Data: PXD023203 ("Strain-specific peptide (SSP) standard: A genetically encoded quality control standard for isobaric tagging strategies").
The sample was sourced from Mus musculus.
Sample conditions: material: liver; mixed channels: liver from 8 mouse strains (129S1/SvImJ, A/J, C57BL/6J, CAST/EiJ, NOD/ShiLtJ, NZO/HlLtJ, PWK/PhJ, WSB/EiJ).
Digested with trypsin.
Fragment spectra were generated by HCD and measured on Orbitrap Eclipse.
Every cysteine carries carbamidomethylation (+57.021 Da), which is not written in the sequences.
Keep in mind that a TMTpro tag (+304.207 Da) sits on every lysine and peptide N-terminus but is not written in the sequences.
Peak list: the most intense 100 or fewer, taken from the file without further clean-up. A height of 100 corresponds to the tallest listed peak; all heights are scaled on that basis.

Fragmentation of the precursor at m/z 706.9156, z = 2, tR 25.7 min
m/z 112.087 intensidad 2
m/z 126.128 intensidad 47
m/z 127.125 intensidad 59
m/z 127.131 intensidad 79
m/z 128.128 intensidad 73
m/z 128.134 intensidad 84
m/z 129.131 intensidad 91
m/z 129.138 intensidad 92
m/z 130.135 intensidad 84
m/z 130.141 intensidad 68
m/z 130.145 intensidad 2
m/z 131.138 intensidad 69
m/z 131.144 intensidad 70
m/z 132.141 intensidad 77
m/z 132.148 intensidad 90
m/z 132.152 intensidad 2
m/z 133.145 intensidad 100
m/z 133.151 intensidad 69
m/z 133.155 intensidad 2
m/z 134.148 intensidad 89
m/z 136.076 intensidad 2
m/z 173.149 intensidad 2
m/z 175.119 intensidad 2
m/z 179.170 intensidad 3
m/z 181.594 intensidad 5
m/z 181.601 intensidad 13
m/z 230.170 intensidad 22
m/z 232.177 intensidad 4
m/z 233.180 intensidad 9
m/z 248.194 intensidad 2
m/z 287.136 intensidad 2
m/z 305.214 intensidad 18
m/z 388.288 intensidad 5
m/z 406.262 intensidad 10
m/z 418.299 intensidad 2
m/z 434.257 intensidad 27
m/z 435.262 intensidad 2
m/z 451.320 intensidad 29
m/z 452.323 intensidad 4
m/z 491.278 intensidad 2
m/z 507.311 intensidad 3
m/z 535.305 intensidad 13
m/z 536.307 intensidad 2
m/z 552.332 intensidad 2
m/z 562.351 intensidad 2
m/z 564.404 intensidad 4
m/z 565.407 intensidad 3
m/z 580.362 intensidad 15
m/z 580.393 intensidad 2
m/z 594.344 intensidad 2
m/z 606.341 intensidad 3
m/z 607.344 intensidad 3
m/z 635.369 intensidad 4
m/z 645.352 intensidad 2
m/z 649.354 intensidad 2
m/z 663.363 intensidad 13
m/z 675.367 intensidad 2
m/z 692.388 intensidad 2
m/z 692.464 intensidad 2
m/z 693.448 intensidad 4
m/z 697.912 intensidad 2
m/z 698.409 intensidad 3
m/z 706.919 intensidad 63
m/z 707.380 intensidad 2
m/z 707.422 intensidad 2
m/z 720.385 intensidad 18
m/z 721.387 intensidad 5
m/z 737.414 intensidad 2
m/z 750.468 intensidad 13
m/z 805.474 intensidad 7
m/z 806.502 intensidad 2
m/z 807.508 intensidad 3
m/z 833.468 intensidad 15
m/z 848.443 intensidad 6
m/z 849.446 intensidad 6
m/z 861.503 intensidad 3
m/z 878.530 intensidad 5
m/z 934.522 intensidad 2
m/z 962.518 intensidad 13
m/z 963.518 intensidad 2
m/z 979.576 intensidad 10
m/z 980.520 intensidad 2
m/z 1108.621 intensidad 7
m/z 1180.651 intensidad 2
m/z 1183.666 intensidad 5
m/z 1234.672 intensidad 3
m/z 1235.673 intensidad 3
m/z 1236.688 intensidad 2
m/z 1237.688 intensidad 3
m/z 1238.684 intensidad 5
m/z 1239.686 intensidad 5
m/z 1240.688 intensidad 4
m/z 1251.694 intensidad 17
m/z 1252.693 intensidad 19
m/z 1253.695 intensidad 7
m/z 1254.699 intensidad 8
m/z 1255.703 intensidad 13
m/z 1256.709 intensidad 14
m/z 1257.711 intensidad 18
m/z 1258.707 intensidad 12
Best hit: ETQGIEK
Match probability: 0.99
Formula: C49[13C]14H107N11[15N]4O20; Calculated mass: 1411.8168 Da; Matched intensity: 85%; Neutral mass: 1411.817 Da; Order not shown by the fragments: none
Identified fragments:
126.128: tag reporter
127.125: tag reporter
127.131: tag reporter
128.128: tag reporter
128.134: tag reporter
129.131: tag reporter
129.138: tag reporter
130.135: tag reporter
130.141: tag reporter
130.145: tag reporter
131.138: tag reporter
131.144: tag reporter
132.141: tag reporter
132.148: tag reporter
132.152: tag reporter
133.145: tag reporter
133.151: tag reporter
133.155: tag reporter
134.148: tag reporter
287.136: int TQG
305.214: intact tag
406.262: a1
434.257: b1
435.262: b1 isotope
451.320: y1
452.323: y1 isotope
507.311: a2
535.305: b2
536.307: b2 isotope
562.351: y2-H2O
580.362: y2
635.369: a3
645.352: b3-H2O
663.363: b3
692.388: a4
693.448: y3
697.912: parent-H2O++
698.409: parent-NH3++
706.919: parent++
707.422: parent++ isotope
720.385: b4
721.387: b4 isotope
750.468: y4
805.474: a5
833.468: b5
861.503: y5-NH3
878.530: y5
934.522: a6
962.518: b6
963.518: b6 isotope
979.576: y6
Likely co-fragmented peptide: ETANQLK/2 at m/z 706.42, with y2 564.404, b3 606.341, y3 692.464, y4 806.502, b5 848.443